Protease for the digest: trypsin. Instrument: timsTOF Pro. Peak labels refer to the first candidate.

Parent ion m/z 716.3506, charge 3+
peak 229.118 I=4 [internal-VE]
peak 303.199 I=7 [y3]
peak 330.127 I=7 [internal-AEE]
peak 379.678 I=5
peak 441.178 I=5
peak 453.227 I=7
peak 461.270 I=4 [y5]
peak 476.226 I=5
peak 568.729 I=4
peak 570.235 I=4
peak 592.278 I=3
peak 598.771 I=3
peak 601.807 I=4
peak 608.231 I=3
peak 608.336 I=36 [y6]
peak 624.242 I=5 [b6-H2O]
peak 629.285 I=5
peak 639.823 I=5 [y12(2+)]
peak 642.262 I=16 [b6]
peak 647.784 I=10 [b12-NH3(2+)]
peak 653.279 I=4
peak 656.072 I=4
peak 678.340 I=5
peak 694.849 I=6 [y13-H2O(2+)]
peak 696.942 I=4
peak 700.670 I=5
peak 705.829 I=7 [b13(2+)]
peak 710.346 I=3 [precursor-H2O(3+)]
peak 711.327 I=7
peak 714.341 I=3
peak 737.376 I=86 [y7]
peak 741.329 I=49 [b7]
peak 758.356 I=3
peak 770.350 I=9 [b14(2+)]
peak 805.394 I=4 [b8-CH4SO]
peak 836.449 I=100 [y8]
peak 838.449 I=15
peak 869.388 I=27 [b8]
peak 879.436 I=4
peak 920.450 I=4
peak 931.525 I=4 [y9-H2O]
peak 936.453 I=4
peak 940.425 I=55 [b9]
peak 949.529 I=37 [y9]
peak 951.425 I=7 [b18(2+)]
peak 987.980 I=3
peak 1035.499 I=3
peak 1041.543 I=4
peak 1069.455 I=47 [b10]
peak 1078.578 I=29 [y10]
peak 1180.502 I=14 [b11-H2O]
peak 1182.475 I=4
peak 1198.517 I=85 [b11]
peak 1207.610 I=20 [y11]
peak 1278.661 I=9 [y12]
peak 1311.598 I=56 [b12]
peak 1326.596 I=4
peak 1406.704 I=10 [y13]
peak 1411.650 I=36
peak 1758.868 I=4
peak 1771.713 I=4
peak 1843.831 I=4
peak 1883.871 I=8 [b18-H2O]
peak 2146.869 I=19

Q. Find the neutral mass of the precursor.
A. Neutral mass: 2146.030 Da; formula: (m/z − 1.00728) × 3.

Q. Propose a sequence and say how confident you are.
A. VHGM(ox)SNVQAEELVEFASGVK (0.98)

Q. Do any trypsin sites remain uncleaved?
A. No site was missed.

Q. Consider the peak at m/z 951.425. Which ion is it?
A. The annotation at m/z 951.425 is b18(2+), which stands for the first 18 residues (VHGMSNVQAEELVEFASG), charge 2+.